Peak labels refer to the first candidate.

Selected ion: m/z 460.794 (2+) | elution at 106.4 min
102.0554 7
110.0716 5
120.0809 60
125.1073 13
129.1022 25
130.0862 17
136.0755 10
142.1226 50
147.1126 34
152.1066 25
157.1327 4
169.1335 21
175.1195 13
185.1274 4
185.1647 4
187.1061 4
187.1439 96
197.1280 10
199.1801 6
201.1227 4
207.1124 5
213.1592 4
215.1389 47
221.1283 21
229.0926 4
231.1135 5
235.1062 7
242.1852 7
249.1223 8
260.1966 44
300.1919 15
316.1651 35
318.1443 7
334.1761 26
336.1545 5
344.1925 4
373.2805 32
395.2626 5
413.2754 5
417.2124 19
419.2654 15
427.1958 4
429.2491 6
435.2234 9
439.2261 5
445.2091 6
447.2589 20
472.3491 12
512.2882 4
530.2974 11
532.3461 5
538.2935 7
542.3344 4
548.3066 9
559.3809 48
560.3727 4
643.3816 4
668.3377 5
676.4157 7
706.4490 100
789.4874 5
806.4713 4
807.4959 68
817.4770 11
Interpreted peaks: 120.08: F immonium; 129.10: y1-H2O; 130.09: y1-NH3; 147.11: y1; 185.16: int(VI-CO); 187.11: int(SV); 187.14: a2; 197.13: b2-H2O; 207.11: int(FS-CO); 213.16: int(VI); 215.14: b2; 221.13: int(TF-CO); 231.11: int(TF-H2O); 235.11: int(FS); 242.19: y2-H2O; 249.12: int(TF); 260.20: y2; 300.19: int(SVI); 316.17: int(FSV-H2O); 318.14: int(TFS-H2O); 334.18: int(FSV); 336.15: int(TFS); 344.19: b3-H2O; 373.28: y3; 413.28: int(SVIL); 435.22: int(TFSV); 447.26: int(FSVI); 472.35: y4; 530.30: b5-H2O; 548.31: b5; 559.38: y5; 643.38: b6-H2O; 706.45: y6; 789.49: y7-H2O; 807.50: y7
Ranking:
1. LTFSVILK	confident, 99%
Mods: none; Elemental formula: C45H77N9O11; Cleavages seen: 7 of 7; Protein's organism: Mus musculus; Observed mass: 919.573 Da; Residues the ladder does not order: none

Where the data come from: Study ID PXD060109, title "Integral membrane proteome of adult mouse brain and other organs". The analysed material came from Mus musculus. Sample conditions: genotype: wild type; material: spleen; extract: integral membrane fraction (carbonate-extracted); time: adult. The peptides come from proteins digested with trypsin.